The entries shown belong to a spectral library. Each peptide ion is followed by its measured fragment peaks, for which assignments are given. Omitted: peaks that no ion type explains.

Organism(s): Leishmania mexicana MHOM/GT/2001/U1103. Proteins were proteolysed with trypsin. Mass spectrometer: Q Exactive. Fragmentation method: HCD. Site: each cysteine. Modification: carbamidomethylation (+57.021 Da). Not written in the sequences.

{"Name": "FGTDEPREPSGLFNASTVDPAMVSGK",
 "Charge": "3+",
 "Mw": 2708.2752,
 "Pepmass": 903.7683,
 "peaks": [[186.124,4,"y2-H2O"],[204.135,14,"y2"],[205.097,7,"b2"],[291.166,40,"y3"],[372.221,7,"y4-H2O"],[390.233,18,"y4"],[421.169,6,"b4"],[521.274,14,"y5"],[689.365,100,"y7"],[804.386,27,"y8"],[1004.503,20,"y10"],[1091.546,21,"y11"],[1162.573,8,"y12"],[1173.508,20,"b11"],[1258.594,25,"y13-H2O"],[1286.602,34,"b12"],[1405.673,6,"y14-H2O"]]}
Certainty: high

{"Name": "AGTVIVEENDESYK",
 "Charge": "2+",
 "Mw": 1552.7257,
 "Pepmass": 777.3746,
 "peaks": [[185.165,22,"int(VI-CO)"],[201.123,11,"int(TV)"],[212.103,100,"b3-H2O"],[213.160,11,"int(VI)"],[216.098,21,"int(EN-CO)"],[226.082,22,"int(EN-H2O)"],[229.119,7,"int(VE)"],[230.077,6,"int(ND)"],[230.113,52,"b3"],[240.135,22,"int(GTV-H2O)"],[244.093,29,"int(EN)"],[245.077,5,"int(DE)"],[258.146,6,"int(GTV)"],[292.165,5,"y2-H2O"],[301.187,22,"a4"],[310.175,26,"y2"],[311.171,83,"b4-H2O"],[329.182,43,"b4"],[341.109,6,"int(END-H2O)"],[355.125,9,"int(EEN-H2O)"],[359.121,10,"int(END)"],[373.135,20,"int(EEN)"],[397.206,31,"y3"],[414.271,19,"a5"],[424.256,20,"b5-H2O"],[442.264,17,"b5"],[526.250,40,"y4"],[624.251,6,"y5-NH3"],[641.277,7,"y5"],[755.321,26,"y6"],[884.362,31,"y7"],[995.391,21,"y8-H2O"],[1013.403,75,"y8"],[1112.472,100,"y9"],[1225.548,42,"y10"]]}
Certainty: high

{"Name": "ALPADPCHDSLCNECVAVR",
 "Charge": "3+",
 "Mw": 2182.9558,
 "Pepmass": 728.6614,
 "peaks": [[185.128,18,"b2"],[230.095,15,"int(PC-CO)"],[244.093,4,"int(NE)"],[253.094,23,"int(HD)"],[257.161,7,"y2-NH3"],[258.089,21,"int(PC)"],[274.187,16,"y2"],[275.082,6,"int(CN)"],[284.124,100,"int(PAD)"],[298.096,12,"int(CH)"],[328.201,4,"y3-NH3"],[331.146,6,"int(CVA)"],[340.127,7,"int(HDS)"],[345.224,52,"y3"],[381.177,3,"int(PADP)"],[395.151,19,"int(PCH)"],[404.125,9,"int(CNE)"],[413.125,11,"int(CHD)"],[444.292,29,"y4"],[453.210,8,"int(HDSL)"],[510.175,38,"int(DPCH)"],[541.211,11,"int(PADPC)"],[597.206,16,"int(PCHDS)"],[604.323,81,"y5"],[678.266,12,"int(PADPCH)"],[715.357,15,"y6-H2O"],[721.815,7,"y12-NH3(2+)"],[730.320,16,"y12(2+)"],[733.365,47,"y6"],[847.408,71,"y7"],[858.868,31,"y14(2+)"],[990.417,20,"y8-NH3"],[1007.439,90,"y8"],[1120.520,30,"y9"],[1207.556,74,"y10"],[1305.558,12,"y11-NH3"],[1322.583,75,"y11"],[1459.648,31,"y12"],[1619.679,8,"y13"]]}
Certainty: high